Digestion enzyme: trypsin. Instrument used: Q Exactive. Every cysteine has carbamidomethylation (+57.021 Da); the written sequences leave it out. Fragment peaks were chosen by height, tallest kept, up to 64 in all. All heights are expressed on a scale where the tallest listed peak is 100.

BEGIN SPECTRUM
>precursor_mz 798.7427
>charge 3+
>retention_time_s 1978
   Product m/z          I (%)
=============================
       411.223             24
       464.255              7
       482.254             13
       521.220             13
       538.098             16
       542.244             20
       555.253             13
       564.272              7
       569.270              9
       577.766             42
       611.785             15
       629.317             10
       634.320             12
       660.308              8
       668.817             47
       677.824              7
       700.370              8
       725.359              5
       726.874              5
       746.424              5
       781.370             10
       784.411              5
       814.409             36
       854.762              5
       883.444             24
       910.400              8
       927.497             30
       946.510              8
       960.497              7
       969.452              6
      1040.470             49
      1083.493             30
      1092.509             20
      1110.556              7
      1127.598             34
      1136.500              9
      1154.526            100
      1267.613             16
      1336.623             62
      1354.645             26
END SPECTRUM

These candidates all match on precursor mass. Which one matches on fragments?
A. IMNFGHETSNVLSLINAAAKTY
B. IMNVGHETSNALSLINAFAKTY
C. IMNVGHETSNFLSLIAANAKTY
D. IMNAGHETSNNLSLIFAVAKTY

IMNVGHETSNALSLINAFAKTY, listed as B. b and y ions matched: 2 for A, 19 for B, 6 for C and 2 for D.

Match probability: 0.99
Peak labels: 411.223 is y3, 464.255 is y8++, 482.254 is y4, 542.244 is b10++, 577.766 is b11++, 629.317 is y5, 634.320 is b12++, 668.817 is b13-H2O++, 677.824 is b13++, 700.370 is y6, 725.359 is b14-H2O++, 781.370 is b7, 814.409 is y7, 883.444 is b17++, 927.497 is y8, 960.497 is y18-NH3++, 969.452 is b9, 1083.493 is b10, 1127.598 is y10, 1136.500 is b11-H2O, 1154.526 is b11, 1267.613 is b12, 1336.623 is b13-H2O, 1354.645 is b13